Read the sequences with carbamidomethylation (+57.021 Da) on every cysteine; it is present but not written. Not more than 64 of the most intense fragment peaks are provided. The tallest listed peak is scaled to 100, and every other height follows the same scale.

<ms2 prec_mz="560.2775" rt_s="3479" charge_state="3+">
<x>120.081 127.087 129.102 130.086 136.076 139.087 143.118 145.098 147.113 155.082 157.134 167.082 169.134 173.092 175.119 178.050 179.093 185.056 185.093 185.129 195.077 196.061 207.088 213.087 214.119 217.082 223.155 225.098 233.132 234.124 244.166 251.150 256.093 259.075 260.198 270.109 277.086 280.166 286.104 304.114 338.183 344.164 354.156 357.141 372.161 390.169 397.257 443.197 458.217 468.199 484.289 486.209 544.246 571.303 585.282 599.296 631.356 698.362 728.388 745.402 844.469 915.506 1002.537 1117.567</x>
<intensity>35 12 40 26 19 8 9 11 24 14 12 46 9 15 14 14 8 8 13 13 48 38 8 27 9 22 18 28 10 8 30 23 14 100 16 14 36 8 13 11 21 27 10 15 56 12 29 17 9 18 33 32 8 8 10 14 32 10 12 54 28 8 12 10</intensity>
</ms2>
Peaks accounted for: 147.11 y1, 260.20 y2, 397.26 y3, 484.29 y4, 631.36 y5, 745.40 y6, 844.47 y7, 915.51 y8, 1002.54 y9, 1117.57 y10, 277.09 b2, 390.17 b3, 129.10 y1-H2O, 130.09 y1-NH3, 213.09 b2-CH4SO, 259.08 b2-H2O, 372.16 b3-H2O, 443.20 b4-H2O, 544.25 b5-H2O, 145.10 internal AT-CO, 155.08 internal AT-H2O, 157.13 internal IA-CO, 173.09 internal AT, 185.13 internal IA, 207.09 internal SH-H2O, 214.12 internal VN, 217.08 internal TD, 223.16 internal HI-CO, 225.10 internal SH, 251.15 internal HI, 286.10 internal TDS-H2O, 304.11 internal TDS, 338.18 internal SHI, 486.21 internal NFSH, 120.08 Imm-F
Putative peptide: EM[+15.9949]IATDSAVNFSHIK (confidence 99%)
Calculated mass: 1677.8032 Da
Precursor error: +4.4 ppm
Intensity explained: 65%
Bonds covered: 12 of 14
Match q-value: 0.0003
Source protein: Oligopeptide/dipeptide ABC transporter, peptide-binding protein (TDE_1273, Q73N82)
Position in protein: 443-457
Species: Treponema denticola
Observed mass: 1677.811 Da

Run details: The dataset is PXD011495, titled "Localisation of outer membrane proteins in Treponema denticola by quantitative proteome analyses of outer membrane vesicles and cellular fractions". Source organism: Treponema denticola ATCC 35405. Experimental condition: strain: ATCC 35405. Proteins were digested with trypsin. Note that the data were acquired on Q Exactive with HCD fragmentation.